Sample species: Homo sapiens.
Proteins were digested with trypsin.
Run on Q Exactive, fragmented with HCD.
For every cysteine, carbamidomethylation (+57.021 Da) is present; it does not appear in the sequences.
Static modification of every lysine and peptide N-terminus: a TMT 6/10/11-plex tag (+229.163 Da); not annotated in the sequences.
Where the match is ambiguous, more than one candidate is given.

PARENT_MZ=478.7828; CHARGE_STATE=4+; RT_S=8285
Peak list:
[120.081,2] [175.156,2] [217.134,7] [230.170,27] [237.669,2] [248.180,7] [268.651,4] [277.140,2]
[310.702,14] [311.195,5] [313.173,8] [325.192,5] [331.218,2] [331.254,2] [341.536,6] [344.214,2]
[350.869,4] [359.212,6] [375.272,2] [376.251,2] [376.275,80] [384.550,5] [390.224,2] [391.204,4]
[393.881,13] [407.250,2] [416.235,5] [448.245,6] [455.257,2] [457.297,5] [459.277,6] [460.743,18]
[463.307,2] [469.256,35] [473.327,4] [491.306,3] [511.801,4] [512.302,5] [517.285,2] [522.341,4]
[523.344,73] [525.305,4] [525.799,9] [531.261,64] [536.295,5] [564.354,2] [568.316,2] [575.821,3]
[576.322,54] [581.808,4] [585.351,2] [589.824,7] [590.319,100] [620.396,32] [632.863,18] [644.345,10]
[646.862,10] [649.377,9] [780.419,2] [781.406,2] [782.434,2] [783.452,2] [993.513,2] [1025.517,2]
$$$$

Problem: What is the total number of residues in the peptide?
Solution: Length: 12 residues.

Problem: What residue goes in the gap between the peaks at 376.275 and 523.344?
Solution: For a gap of 147.069, the match is phenylalanine (F), with residue mass 147.068.

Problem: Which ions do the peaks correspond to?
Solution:
376.275: y1
523.344: y2
620.396: y3
310.702: y3^2
359.212: b1
416.235: b2
531.261: b3
644.345: b4
781.406: b5
391.204: b5^2
469.256: b6^2
313.173: b6^3
525.799: b7^2
350.869: b7^3
590.319: b8^2
393.881: b8^3
646.862: b9^2
460.743: b6-NH3^2
517.285: b7-NH3^2
581.808: b8-NH3^2
331.218: a1
407.250: int LHR
536.295: int HRIE
120.081: immonium F
230.170: whole tag

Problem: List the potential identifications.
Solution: EGDLHRIEIPFK
Chance of being right: 99%

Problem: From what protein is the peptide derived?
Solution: Histone-arginine methyltransferase CARM1 (CARM1, Q86X55), residues 364 to 375.